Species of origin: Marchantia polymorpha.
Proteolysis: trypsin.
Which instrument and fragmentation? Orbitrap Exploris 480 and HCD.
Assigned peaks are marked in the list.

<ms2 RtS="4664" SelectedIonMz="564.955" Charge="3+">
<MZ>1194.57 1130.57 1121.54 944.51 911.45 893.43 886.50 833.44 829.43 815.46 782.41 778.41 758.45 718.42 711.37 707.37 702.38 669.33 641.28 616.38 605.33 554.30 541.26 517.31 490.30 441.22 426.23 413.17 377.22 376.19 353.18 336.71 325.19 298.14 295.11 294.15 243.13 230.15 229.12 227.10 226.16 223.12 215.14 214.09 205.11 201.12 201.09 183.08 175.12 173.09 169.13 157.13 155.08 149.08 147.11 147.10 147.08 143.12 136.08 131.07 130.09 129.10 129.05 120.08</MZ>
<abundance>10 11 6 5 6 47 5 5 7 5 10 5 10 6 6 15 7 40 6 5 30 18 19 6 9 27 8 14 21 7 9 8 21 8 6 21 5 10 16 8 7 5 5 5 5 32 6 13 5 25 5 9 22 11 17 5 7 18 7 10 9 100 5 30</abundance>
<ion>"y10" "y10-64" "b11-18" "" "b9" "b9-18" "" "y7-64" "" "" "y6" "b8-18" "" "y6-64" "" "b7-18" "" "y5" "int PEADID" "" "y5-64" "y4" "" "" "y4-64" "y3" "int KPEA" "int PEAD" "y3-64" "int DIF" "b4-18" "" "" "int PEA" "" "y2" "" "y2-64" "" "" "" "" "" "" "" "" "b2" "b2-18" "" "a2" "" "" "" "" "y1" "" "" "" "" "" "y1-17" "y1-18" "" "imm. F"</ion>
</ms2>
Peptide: EAGIKPEADIDIFM(ox)K (prob. 99%)
Cleavages seen: 8 of 14 | Source protein: ABC transporter domain-containing protein (AXG93_2121s1060, A0A176WCN8) | Order not fixed by the main ion series: E1-A2, G3-K5, P6-D9